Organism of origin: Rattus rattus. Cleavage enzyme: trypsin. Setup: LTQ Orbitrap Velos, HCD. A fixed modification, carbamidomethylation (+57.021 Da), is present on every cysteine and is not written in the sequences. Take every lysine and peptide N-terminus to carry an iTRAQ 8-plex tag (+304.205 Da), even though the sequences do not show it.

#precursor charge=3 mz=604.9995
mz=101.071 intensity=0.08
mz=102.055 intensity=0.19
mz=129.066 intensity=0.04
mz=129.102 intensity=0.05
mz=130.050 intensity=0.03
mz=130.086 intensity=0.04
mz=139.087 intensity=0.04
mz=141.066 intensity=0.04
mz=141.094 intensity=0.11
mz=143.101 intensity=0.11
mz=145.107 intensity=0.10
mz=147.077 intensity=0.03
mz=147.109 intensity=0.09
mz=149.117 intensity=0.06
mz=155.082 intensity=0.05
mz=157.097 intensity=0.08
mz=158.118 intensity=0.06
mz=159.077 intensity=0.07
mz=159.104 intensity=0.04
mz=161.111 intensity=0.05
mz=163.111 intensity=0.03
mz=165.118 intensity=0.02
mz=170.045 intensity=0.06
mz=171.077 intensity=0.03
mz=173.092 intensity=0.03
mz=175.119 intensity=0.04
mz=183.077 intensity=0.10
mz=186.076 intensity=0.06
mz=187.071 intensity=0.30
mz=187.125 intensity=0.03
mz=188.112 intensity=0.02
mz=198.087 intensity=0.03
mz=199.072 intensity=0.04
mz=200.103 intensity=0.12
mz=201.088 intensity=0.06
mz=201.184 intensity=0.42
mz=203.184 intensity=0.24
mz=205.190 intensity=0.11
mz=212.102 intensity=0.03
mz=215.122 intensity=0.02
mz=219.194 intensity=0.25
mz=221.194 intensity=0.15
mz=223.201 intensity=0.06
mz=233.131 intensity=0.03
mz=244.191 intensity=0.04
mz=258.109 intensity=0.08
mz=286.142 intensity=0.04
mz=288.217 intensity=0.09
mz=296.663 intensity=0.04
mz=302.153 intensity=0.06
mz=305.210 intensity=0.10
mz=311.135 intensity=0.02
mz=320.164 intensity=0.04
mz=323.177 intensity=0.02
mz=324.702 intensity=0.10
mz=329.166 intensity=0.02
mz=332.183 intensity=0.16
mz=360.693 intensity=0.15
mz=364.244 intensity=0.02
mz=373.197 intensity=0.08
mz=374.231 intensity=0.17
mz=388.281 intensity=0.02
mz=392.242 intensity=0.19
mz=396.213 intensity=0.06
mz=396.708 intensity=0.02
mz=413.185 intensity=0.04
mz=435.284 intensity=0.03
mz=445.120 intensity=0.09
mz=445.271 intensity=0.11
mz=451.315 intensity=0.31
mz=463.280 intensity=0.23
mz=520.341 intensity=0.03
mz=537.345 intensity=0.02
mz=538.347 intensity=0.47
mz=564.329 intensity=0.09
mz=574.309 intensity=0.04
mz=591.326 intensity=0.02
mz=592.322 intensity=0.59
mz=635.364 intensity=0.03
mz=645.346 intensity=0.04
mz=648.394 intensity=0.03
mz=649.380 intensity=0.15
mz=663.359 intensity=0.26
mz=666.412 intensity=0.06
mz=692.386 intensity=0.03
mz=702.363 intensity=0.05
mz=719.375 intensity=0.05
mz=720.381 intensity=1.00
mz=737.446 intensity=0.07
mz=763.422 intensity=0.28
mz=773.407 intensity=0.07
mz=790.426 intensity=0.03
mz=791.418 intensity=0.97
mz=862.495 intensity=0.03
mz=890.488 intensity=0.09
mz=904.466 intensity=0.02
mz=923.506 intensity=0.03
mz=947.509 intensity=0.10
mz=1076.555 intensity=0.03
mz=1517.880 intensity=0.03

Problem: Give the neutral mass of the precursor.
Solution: Using (m/z − 1.00728) × 3, the mass is 1811.977 Da.

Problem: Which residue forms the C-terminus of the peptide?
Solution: That is lysine (K).

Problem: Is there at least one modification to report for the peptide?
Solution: No, none.

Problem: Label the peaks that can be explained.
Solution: 451.32 = y1, 538.35 = y2, 666.41 = y3, 737.45 = y4, 923.51 = y6, 392.24 = b1, 463.28 = b2, 592.32 = b3, 663.36 = b4, 720.38 = b5, 791.42 = b6, 890.49 = b7, 947.51 = b8, 1076.56 = b9, 520.34 = y2-H2O, 648.39 = y3-H2O, 649.38 = y3-NH3, 324.70 = y3-H2O^2+, 445.27 = b2-H2O, 574.31 = b3-H2O, 645.35 = b4-H2O, 702.36 = b5-H2O, 773.41 = b6-H2O, 364.24 = a1, 435.28 = a2, 564.33 = a3, 635.36 = a4, 692.39 = a5, 763.42 = a6, 862.50 = a7, 129.07 = internal-AG, 129.10 = internal-VG-CO, 157.10 = internal-VG, 159.08 = internal-GE-CO, 173.09 = internal-AE-CO, 183.08 = internal-AE-H2O, 187.07 = internal-GE, 200.10 = internal-AQ, 201.09 = internal-AE, 258.11 = internal-EAG, 286.14 = internal-VGE, 101.07 = imm. Q, 102.06 = imm. E, 305.21 = tag ion

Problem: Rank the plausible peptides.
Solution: SAEAGAVGEAQSK (0.99)

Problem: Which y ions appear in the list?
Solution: y1, y2, y3, y4 and y6.

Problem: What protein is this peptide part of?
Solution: ATP-dependent RNA helicase DHX29 (Dhx29, D3ZHW0, Rattus norvegicus), residues 27 to 39.

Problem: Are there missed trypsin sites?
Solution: No, none.

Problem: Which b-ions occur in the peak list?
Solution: b1, b2, b3, b4, b5, b6, b7, b8 and b9.